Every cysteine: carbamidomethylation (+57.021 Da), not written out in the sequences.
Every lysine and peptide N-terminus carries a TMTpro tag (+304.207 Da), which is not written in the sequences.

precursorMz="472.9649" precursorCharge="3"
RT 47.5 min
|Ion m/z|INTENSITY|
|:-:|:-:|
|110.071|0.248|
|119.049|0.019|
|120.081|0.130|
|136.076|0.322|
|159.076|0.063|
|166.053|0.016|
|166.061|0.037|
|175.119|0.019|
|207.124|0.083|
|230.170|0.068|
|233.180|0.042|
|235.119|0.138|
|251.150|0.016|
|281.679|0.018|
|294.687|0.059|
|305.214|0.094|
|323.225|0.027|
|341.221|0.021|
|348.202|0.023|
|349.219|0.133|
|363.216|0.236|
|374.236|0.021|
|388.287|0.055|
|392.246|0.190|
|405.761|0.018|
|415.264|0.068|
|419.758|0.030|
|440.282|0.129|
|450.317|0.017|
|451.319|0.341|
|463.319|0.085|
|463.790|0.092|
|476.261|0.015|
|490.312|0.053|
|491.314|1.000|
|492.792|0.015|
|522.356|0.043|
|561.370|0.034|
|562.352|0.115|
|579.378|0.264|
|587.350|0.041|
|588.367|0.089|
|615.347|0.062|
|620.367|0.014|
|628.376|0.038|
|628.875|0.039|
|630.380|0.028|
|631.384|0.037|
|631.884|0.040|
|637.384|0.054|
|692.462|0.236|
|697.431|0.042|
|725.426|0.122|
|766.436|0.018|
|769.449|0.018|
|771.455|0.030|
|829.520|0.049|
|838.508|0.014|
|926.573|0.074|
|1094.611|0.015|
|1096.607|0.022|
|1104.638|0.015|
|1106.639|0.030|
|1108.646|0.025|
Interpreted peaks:
110.071  Imm-H
207.124  PH-28 internal
235.119  PH internal
251.150  HL internal
281.679  y2-17(2+)
305.214  intact tag
348.202  PHL internal
363.216  b4(2+)
392.246  b1
415.264  y4(2+)
419.758  b5(2+)
451.319  y1
463.319  a2
463.790  y5(2+)
476.261  PHLQ internal
491.314  b2
561.370  y2-18
562.352  y2-17
579.378  y2
588.367  b3
692.462  y3
697.431  a4
725.426  b4
829.520  y4
838.508  b5
926.573  y5
Best candidate: SVPHLQK
Reliability: 0.99
Mods: only the fixed ones
Calculated mass: 1415.8746 Da
Explained intensity: 67%

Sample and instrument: Derived from Homo sapiens. Proteins were proteolysed with trypsin. Fragmentation by HCD; spectra measured on Orbitrap Exploris 480.